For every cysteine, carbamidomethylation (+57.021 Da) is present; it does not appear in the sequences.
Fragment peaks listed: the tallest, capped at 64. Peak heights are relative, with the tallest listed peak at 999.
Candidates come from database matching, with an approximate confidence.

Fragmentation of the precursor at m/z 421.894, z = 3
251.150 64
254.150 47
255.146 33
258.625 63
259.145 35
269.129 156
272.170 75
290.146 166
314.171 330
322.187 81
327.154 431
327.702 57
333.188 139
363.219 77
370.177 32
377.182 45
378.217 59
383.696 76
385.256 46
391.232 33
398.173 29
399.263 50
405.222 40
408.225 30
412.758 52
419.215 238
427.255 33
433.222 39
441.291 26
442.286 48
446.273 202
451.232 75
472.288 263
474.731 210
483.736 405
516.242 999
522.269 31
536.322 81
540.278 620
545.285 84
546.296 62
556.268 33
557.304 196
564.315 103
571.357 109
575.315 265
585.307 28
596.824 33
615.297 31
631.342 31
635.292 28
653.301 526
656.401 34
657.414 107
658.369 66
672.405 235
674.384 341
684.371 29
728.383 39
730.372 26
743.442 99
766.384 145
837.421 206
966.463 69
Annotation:
* 290.146 = y2 +DR
* 516.242 = y4 +PE
* 258.625 = y4(2+)
* 653.301 = y5 +H
* 327.154 = y5(2+)
* 766.384 = y6 +I
* 383.696 = y6(2+)
* 837.421 = y7 +A
* 419.215 = y7(2+)
* 966.463 = y8 +E
* 483.736 = y8(2+)
* 540.278 = y9(2+) +L
* 596.824 = y10(2+) +L
* 427.255 = b4
* 545.285 = b10(2+)
* 635.292 = y5-H2O
* 474.731 = y8-H2O(2+)
* 399.263 = a4
* 251.150 = int. IH
* 314.171 = int. LEA
* 322.187 = int. AIH
* 451.232 = int. EAIH
Candidate peptides:
  ALLEAIHPEDR (99%)
Modified residues: none; Matched intensity: 58%; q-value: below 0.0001; Precursor neutral mass: 1262.660 Da

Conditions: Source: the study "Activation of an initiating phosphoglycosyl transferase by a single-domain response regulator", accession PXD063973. The sample was obtained from Myxococcus xanthus DK 1622. Cells grown exponentially in 1% CTT broth; whole-cell SLS lysis, trypsin digest and DIA, or biotin labelling, streptavidin pull-down and on-bead digest with DDA; nanoLC C18, Orbitrap Exploris 480, HCD. Conditions of this sample: strain: DK1622 background; material: cells. Enzymatic digestion was performed using trypsin. Instrument used: Orbitrap Exploris 480. Fragmentation used: HCD.